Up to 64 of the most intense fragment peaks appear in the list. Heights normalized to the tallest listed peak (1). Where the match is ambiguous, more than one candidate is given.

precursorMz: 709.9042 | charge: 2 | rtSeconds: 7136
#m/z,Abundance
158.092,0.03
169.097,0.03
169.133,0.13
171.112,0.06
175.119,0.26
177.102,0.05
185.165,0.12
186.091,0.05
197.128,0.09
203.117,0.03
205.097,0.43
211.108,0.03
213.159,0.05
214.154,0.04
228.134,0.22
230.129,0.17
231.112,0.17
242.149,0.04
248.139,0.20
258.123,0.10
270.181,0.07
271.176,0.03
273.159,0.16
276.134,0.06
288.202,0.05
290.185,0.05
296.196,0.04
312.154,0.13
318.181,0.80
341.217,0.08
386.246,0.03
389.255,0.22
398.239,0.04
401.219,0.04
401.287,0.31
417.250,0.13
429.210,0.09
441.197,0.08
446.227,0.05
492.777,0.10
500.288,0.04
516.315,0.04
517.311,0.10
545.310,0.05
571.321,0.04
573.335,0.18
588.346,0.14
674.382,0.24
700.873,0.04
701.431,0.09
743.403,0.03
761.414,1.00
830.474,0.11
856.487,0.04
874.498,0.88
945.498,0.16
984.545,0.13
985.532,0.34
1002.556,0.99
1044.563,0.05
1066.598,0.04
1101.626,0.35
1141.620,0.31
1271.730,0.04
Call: FGLVQLSTGDLLR
P(correct): 0.99
Chemical formula: C64H107N17O19
Matched intensity: 73%
Protein match: Adenylate kinase (adk-2, Q5LSF6)
Organism: Ruegeria pomeroyi
Order not fixed by the main ion series: none
Assigned peaks:
- 158.09: y1-NH3
- 171.11: int(GL)
- 175.12: y1
- 177.10: a2
- 185.17: int(LV-CO)
- 205.10: b2
- 213.16: int(LV)
- 214.15: int(QL-CO)
- 228.13: int(VQ)
- 242.15: int(QL)
- 270.18: int(GLV)
- 271.18: y2-NH3
- 288.20: y2
- 290.19: a3
- 318.18: b3
- 341.22: int(LVQ)
- 389.26: a4
- 398.24: int(GLVQ)
- 401.29: y3
- 417.25: b4
- 492.78: y9-H2O^2+
- 516.32: y4
- 545.31: b5
- 573.34: y5
- 674.38: y6
- 743.40: y7-H2O
- 761.41: y7
- 856.49: y8-H2O
- 874.50: y8
- 984.55: y9-H2O
- 985.53: y9-NH3
- 1002.56: y9
- 1101.63: y10
- 1271.73: y12
Probably mixed in: QFPVDEIAALASR (2+, m/z 708.88): b2 276.13, y5 517.31, y6 588.35, y7 701.43, y8 830.47, y9 945.50, y10 1044.56, y11 1141.62

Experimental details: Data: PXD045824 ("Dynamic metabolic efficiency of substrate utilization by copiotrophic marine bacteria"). The study's record names Alteromonas macleodii and Ruegeria pomeroyi DSS-3. Recorded for this sample: strain: DSS-3; material: cells; medium: acetate. Enzyme used for proteolysis: trypsin. Instrument used: Orbitrap Fusion.